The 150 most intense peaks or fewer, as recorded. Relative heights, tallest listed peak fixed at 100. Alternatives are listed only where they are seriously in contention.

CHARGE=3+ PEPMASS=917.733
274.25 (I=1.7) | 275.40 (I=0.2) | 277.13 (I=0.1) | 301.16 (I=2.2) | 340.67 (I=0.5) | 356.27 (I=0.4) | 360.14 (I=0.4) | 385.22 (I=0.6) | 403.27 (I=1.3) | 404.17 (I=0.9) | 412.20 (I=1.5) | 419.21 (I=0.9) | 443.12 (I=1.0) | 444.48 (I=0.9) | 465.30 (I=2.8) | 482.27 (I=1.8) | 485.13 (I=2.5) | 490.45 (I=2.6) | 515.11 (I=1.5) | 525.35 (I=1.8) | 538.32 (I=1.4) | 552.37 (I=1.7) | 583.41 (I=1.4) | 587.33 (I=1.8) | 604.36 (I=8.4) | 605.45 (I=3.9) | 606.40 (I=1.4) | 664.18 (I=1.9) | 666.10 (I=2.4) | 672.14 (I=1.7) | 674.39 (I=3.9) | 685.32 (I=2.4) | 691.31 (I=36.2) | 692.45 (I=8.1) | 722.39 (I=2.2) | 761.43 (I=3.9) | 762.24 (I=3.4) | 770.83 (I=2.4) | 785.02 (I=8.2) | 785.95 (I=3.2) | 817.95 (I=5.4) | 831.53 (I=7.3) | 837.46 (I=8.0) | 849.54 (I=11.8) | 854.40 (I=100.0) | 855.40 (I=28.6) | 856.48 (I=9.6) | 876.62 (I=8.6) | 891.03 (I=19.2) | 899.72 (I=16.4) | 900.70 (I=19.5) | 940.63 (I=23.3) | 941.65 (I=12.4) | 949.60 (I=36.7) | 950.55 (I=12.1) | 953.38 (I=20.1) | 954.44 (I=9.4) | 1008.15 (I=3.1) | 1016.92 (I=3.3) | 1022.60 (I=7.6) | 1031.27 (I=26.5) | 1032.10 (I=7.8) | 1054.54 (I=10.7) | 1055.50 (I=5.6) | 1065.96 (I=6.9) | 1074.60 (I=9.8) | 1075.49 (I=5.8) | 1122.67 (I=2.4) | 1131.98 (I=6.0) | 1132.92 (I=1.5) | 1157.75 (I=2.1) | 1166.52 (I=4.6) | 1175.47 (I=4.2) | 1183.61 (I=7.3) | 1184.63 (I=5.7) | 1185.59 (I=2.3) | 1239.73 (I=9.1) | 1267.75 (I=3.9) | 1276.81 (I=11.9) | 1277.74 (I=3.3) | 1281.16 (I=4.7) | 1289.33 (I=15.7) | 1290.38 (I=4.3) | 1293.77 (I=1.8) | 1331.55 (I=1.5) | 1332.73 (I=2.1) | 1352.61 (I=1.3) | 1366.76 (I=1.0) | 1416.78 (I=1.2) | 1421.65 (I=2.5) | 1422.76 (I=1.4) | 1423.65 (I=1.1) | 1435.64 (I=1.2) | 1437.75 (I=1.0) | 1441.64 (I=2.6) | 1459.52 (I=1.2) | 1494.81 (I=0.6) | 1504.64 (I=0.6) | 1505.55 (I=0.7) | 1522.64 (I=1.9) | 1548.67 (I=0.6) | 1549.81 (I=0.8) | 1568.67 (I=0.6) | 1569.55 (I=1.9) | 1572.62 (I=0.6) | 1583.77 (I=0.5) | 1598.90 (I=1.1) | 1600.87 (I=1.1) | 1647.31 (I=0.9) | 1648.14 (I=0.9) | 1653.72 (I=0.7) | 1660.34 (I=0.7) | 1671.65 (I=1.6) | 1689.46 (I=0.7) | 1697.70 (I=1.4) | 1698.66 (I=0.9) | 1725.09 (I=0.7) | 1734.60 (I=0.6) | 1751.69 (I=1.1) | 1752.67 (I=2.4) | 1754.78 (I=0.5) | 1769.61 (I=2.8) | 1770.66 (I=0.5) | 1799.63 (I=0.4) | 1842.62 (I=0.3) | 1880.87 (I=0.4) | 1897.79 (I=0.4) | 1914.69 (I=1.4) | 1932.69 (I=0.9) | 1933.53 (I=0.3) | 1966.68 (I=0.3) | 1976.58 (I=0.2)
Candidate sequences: {"KAPNASDFDQW[Dioxidation]EM[Oxidation]ETVYSNSEVR": "85%"}
Mods: dioxidation on W11 and oxidation on M13
Formula: C116H171N31O45S
Matched intensity: 67%
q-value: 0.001
Organism: Homo sapiens
Neutral mass: 2750.177 Da
Explained peaks: b_5-17 (465.30), y_5 (604.36), y_5 iso1 (605.45), y_11^2 (666.10), y_6-17 (674.39), y_6 (691.31), y_6 iso1 (692.45), b_13^2 (785.02), b_8 (831.53), y_7-17 (837.46), b_14^2 (849.54), y_7 (854.40), y_7 iso1 (855.40), b_15-18^2 (891.03), b_15^2 (899.72), b_16-18^2 (940.63), b_16^2 (949.60), y_8 (953.38), y_8 iso1 (954.44), b_17^2 (1031.27), y_9 (1054.54), y_9 iso1 (1055.50), b_18^2 or b_10 (1074.60), b_19-18^2 (1122.67), b_20^2 (1175.47), y_10 (1183.61), y_10 iso1 (1184.63), b_21^2 (1239.73), y_21^2 (1276.81), b_22^2 (1289.33), b_12 (1421.65), b_12 iso1 (1422.76), y_12-18 (1441.64)

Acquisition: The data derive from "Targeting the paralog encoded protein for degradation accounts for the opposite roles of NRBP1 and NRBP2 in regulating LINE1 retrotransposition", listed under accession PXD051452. The sample was sourced from Homo sapiens. Sample conditions: strain: MCF-7; material: cells; extract: immunoprecipitate, in-gel trypsin digest. Digestion was done with trypsin. Fragments were measured at unit resolution, so match them within 0.5 m/z.